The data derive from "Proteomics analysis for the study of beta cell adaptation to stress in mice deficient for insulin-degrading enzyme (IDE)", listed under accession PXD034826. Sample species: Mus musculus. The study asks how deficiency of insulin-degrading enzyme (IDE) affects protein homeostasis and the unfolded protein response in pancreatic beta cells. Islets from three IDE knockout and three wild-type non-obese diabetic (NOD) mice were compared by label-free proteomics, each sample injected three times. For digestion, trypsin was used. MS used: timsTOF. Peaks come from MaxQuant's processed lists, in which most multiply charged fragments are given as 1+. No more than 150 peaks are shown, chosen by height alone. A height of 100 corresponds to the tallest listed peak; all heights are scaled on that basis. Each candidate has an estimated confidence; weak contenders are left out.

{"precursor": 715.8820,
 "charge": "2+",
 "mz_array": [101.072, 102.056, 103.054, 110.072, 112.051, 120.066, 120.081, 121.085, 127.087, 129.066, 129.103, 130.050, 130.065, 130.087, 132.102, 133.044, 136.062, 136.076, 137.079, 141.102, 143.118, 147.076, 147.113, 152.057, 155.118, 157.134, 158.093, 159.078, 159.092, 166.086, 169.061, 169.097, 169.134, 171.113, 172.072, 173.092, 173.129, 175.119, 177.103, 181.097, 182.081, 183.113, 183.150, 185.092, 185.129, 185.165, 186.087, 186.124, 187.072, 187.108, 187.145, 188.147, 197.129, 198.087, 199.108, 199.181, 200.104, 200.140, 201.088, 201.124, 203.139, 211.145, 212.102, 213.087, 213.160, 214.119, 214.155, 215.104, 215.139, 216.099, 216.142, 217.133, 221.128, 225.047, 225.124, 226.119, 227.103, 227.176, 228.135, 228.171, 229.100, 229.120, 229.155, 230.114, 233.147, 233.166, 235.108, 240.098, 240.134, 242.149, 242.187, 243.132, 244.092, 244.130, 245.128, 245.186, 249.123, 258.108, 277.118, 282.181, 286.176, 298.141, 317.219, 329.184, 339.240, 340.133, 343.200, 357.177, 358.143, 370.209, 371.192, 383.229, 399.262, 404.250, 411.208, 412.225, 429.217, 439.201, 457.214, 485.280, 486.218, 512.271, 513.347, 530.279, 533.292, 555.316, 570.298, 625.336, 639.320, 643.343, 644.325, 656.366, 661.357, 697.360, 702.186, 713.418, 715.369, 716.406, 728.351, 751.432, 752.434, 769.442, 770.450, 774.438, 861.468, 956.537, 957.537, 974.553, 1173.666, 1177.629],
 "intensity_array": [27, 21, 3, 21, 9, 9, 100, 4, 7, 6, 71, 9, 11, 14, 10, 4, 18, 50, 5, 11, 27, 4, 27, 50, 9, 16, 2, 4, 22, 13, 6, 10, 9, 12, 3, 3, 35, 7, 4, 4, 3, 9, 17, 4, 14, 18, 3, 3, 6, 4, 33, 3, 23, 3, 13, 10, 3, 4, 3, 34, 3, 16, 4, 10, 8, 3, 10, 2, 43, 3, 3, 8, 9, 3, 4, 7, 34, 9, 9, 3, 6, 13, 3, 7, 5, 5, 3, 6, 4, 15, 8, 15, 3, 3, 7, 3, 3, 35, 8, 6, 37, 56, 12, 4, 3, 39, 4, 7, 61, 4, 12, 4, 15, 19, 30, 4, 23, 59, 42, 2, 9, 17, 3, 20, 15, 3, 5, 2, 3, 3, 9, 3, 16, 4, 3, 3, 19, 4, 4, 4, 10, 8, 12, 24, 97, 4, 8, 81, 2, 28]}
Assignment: C[Pyro-carbamidomethyl]LTVLSLQESGLK [medium, 70%]
Neutral mass: 1429.749 Da
Labelled peaks: Q immonium 101.07; E immonium 102.06; y1-H2O 129.10; y1-NH3 130.09; y1 147.11; a2 229.10; y2-H2O 242.19; y3 317.22; internal-SLQ 329.18; b3-H2O 340.13; b3 358.14; internal-LQE 371.19; y4 404.25; a4 429.22; b4-H2O 439.20; b4 457.21; y5 533.29; b5 570.30; b6-H2O 639.32; y6-H2O 643.34; y6-NH3 644.33; y6 661.36; y7 774.44; y8 861.47; y9-H2O 956.54; y9-NH3 957.54; y9 974.55